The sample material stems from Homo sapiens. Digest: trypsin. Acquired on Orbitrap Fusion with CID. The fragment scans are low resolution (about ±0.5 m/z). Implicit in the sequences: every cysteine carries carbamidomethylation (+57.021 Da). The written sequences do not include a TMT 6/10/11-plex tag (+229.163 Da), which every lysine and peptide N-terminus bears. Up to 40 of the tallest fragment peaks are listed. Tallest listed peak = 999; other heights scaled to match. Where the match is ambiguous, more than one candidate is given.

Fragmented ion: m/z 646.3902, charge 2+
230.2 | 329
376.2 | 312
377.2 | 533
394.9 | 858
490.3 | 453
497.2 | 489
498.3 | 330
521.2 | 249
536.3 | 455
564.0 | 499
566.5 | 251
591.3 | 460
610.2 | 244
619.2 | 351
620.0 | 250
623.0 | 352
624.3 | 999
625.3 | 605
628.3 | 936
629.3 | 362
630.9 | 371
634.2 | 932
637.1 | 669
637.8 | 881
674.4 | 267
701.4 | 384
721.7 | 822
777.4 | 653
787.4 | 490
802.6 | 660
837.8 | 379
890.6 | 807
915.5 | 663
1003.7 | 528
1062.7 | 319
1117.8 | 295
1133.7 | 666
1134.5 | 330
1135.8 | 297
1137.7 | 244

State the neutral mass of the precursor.
A neutral mass of 1290.766 Da follows from (m/z − 1.00728) × 2.

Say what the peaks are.
377.2 → b1
490.3 → b2
591.3 → b3
637.1 → precursor-H2O++
701.4 → y5
777.4 → b4
890.6 → b5
915.5 → y7
1003.7 → b6
1117.8 → b7

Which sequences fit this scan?
FLTWILNR - secure, 99%

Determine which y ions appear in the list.
y5 and y7.

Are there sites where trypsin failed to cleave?
Missed sites: 0.

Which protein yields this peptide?
Asparagine--tRNA ligase, cytoplasmic (NARS1, O43776), residues 523 to 530.

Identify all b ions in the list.
b1, b2, b3, b4, b5, b6 and b7.